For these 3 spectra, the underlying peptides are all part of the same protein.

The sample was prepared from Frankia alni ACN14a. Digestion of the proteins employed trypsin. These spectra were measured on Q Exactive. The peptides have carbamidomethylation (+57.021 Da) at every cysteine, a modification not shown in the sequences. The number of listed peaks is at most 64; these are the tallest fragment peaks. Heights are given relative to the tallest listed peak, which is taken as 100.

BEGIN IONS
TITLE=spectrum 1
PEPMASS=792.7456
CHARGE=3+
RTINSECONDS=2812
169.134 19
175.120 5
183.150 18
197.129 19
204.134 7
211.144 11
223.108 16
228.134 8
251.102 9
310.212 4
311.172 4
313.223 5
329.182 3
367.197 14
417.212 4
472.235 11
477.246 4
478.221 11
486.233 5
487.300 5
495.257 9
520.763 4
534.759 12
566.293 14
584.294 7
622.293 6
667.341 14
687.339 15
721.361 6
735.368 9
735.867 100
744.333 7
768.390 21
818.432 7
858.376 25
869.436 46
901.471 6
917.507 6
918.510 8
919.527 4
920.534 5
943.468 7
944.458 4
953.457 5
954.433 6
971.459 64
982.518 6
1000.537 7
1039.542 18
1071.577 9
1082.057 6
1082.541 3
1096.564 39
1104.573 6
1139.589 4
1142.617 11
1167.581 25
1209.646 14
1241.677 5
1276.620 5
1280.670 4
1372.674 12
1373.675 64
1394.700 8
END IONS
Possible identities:
#1 SYVEQHNIPVIGGITTTAQYGK: secure
Peak assignments: 169.134 [internal PV-CO] | 183.150 [internal IP-CO] | 197.129 [internal PV] | 204.134 [y2] | 211.144 [internal IP] | 223.108 [a2] | 228.134 [internal NI] | 251.102 [b2] | 310.212 [internal IPV] | 329.182 [internal GGIT] | 367.197 [y3] | 477.246 [y4-H2O] | 486.233 [b8²⁺] | 495.257 [y4] | 534.759 [b9²⁺] | 566.293 [y5] | 584.294 [b10²⁺] | 667.341 [y6] | 744.333 [b6] | 768.390 [y7] | 858.376 [b7] | 869.436 [y8] | 943.468 [a8] | 954.433 [b8-NH3] | 971.459 [b8] | 982.518 [y9] | 1039.542 [y10] | 1096.564 [y11] | 1139.589 [a10] | 1167.581 [b10] | 1209.646 [y12] | 1280.670 [b11] | 1394.700 [b13]
Another precursor seems to contribute: KTIVAAVDAIDAGIAR (2+), giving 175.120 [y1] | 487.300 [y5] | 901.471 [y9] | 1000.537 [y10] | 1071.577 [y11] | 1142.617 [y12]

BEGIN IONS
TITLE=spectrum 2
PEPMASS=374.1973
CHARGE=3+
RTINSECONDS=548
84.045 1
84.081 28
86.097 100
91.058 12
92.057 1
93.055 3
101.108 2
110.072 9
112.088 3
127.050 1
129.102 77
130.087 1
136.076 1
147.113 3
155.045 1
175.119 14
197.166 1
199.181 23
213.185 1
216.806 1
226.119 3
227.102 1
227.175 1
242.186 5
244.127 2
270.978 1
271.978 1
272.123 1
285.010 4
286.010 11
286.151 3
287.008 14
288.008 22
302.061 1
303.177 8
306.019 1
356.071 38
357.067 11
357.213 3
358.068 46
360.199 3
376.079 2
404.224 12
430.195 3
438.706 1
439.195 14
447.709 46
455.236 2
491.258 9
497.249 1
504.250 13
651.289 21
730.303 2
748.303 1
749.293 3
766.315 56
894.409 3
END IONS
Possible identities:
#1 LIKDCSTQR: secure
Peak assignments: 84.045 [imm(Q-NH3)] | 84.081 [imm(K-NH3)] | 86.097 [imm(L/I)] | 101.108 [imm(K)] | 112.088 [imm(R-NH3)] | 175.119 [y1] | 199.181 [a2] | 227.175 [b2] | 242.186 [internal IK] | 244.127 [internal KD] | 286.151 [y2-NH3] | 303.177 [y2] | 357.213 [internal IKD] | 404.224 [y3] | 438.706 [y7-H2O²⁺] | 439.195 [y7-NH3²⁺] | 447.709 [y7²⁺] | 491.258 [y4] | 504.250 [y8²⁺] | 651.289 [y5] | 748.303 [y6-H2O] | 749.293 [y6-NH3] | 766.315 [y6] | 894.409 [y7]

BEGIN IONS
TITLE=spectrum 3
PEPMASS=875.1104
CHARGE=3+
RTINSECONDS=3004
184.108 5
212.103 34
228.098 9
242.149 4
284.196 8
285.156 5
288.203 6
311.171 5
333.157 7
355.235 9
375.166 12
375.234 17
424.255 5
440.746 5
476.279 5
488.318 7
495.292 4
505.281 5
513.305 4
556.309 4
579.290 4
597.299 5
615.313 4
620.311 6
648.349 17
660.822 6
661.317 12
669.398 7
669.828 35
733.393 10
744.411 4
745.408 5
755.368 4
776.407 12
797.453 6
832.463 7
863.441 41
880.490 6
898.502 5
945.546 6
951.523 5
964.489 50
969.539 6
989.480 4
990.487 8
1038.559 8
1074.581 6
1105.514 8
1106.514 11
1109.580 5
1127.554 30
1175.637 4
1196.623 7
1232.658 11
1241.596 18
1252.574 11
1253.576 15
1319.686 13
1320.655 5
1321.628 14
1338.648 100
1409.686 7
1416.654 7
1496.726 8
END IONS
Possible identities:
#1 LGIASAGVQTASASAPNYTSQCLSLR: secure
Peak assignments: 184.108 [internal PN-CO] | 212.103 [internal PN] | 242.149 [internal GIA] | 284.196 [b3] | 288.203 [y2] | 355.235 [b4] | 375.166 [internal PNY] | 375.234 [y3] | 424.255 [b5-H2O] | 488.318 [y4] | 495.292 [b6-H2O] | 513.305 [b6] | 648.349 [y5] | 660.822 [y11-H2O²⁺] | 661.317 [y11-NH3²⁺] | 669.398 [b8] | 669.828 [y11²⁺] | 776.407 [y6] | 797.453 [b9] | 863.441 [y7] | 880.490 [b10-H2O] | 898.502 [b10] | 951.523 [b11-H2O] | 964.489 [y8] | 969.539 [b11] | 1038.559 [b12-H2O] | 1127.554 [y9] | 1196.623 [b14-H2O] | 1241.596 [y10] | 1321.628 [y11-NH3] | 1338.648 [y11] | 1409.686 [y12] | 1496.726 [y13]
Another precursor seems to contribute: VANM(ox)SGTELVIDGGMLK (2+), giving 285.156 [b3] | 505.281 [y5] | 620.311 [y6] | 733.393 [y7] | 832.463 [y8] | 945.546 [y9] | 1074.581 [y10] | 1175.637 [y11] | 1232.658 [y12] | 1319.686 [y13]

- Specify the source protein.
  Branched-chain amino acid transport system substrate-binding protein (FRAAL3391, Q0RKC3).

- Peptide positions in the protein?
  SYVEQHNIPVIGGITTTAQYGK (137-158), LGIASAGVQTASASAPNYTSQCLSLR (213-238), LIKDCSTQR (257-265).

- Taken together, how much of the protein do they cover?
  57 of 406 residues; coverage 14%.